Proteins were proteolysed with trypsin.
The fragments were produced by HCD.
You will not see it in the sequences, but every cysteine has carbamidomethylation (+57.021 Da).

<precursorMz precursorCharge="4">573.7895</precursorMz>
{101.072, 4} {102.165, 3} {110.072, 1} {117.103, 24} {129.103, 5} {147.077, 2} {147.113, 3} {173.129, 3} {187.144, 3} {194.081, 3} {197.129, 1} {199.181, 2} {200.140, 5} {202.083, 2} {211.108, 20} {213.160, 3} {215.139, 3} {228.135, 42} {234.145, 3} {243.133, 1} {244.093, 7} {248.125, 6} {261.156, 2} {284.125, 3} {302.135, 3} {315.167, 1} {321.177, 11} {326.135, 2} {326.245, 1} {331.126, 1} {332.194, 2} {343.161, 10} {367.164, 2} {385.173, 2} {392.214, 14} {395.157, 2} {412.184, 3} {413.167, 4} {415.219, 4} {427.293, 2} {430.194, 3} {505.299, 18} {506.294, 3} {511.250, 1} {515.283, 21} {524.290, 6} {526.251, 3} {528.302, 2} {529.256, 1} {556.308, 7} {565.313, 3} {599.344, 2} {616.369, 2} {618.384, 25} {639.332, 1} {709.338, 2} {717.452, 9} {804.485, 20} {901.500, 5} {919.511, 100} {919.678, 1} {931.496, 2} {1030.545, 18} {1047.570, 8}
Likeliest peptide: PAGQNKPLTHDEEMQIEINK
Certainty: 50%
Measured neutral mass: 2291.129 Da
Marked peaks: Q immonium 101.072, H immonium 110.072, y1-H2O 129.103, y1 147.113, y2 261.156, y5-NH3 599.344, y5 616.369, b13²⁺ 709.338